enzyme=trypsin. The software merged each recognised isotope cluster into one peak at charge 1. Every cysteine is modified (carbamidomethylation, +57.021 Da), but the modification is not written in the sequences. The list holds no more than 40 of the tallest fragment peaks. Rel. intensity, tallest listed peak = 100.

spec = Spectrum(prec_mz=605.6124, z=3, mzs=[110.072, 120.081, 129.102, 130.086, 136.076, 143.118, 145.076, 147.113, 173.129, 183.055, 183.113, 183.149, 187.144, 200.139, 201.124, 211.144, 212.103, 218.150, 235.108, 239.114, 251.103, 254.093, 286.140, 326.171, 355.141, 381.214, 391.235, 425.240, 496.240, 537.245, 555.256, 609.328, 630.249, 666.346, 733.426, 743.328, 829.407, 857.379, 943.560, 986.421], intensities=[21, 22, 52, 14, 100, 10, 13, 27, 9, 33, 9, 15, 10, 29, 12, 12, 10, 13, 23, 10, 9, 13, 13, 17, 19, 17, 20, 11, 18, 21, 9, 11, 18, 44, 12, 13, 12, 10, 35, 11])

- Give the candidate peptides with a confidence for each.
    DFTHELNEYGIDYAK, probability 99%

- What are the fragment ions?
  136.076: Imm-Y
129.102: y1-H2O
666.346: y6
200.139: y2-H2O
147.113: y1
235.108: a2
120.081: Imm-F
110.072: Imm-H
630.249: b5
496.240: y4
381.214: y3
130.086: y1-NH3
218.150: y2
286.140: int GID
743.328: b6
201.124: y2-NH3
829.407: y7
986.421: b8
609.328: y5
239.114: int TH
857.379: b7